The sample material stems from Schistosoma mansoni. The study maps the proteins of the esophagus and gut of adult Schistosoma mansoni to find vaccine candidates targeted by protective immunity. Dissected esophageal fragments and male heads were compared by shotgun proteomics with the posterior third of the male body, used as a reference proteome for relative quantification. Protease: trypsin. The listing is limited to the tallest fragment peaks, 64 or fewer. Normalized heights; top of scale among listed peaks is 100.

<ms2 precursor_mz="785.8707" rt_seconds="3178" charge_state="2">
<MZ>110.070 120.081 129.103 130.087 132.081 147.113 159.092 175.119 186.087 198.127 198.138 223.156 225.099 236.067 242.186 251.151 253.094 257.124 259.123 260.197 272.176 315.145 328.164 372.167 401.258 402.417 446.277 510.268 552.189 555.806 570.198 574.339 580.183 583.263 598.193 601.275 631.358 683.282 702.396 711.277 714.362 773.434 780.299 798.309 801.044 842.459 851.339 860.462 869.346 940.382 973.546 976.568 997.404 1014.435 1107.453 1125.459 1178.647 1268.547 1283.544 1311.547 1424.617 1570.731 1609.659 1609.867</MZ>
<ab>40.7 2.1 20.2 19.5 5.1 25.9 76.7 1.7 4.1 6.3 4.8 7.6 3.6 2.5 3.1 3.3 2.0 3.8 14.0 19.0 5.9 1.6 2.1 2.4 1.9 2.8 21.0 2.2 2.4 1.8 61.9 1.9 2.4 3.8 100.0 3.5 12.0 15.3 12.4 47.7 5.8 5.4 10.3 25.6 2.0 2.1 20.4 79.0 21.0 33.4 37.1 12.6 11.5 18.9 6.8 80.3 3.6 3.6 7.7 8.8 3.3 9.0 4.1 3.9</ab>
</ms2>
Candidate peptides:
1. C(pyrocam)TTDHISAAGQWLK	probable, 90%
Modifications: cyclised carbamidomethylation on C1 | Bonds covered: 11 of 13 | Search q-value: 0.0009 | Source protein: Aconitate hydratase, mitochondrial (A0A3Q0KGR3) | Position in protein: 586-599 | Taxon: Schistosoma mansoni | Precursor neutral mass: 1569.727 Da | Residues whose order the peaks leave open: T2-D4
Peak identities:
110.070 → Imm-H
129.103 → y1-H2O
130.087 → y1-NH3
147.113 → y1
159.092 → Imm-W
186.087 → int(GQ)
223.156 → int(HI-CO)
225.099 → int(DH-CO)
242.186 → y2-H2O
251.151 → int(HI)
253.094 → int(DH)
257.124 → int(AGQ)
260.197 → y2
315.145 → int(QW)
328.164 → int(AAGQ)
372.167 → int(GQW)
446.277 → y3
555.806 → y10++
570.198 → a5
574.339 → y4
580.183 → b5-H2O
598.193 → b5
631.358 → y5
683.282 → a6
702.396 → y6
711.277 → b6
714.362 → y13++
773.434 → y7
780.299 → b7-H2O
798.309 → b7
842.459 → y8-H2O
851.339 → b8-H2O
860.462 → y8
869.346 → b8
940.382 → b9
973.546 → y9
997.404 → b10
1107.453 → b11-H2O
1125.459 → b11
1283.544 → a12
1311.547 → b12
1424.617 → b13
1570.731 → precursor